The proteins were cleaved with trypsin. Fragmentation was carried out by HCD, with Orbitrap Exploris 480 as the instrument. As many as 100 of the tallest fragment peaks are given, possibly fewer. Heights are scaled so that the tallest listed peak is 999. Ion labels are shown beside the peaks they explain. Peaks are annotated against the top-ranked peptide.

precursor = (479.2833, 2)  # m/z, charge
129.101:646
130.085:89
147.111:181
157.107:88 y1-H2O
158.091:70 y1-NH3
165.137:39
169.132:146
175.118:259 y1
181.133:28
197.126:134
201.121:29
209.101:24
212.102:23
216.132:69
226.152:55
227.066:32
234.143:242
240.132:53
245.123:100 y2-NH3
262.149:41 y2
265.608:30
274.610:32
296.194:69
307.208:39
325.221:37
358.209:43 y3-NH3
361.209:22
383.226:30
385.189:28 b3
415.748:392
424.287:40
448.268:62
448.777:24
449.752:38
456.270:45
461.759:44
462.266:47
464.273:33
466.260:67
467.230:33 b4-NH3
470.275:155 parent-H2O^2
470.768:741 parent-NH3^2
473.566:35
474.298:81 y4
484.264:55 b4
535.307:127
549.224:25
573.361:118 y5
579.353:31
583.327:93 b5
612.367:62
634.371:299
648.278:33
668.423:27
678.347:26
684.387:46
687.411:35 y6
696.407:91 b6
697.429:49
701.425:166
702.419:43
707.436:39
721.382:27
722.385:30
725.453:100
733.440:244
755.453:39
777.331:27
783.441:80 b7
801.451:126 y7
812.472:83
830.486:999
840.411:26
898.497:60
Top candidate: RNNVVLSR
Reliability: very high
PTMs: none; Chemical formula: C39H72N16O12; Measured neutral mass: 956.552 Da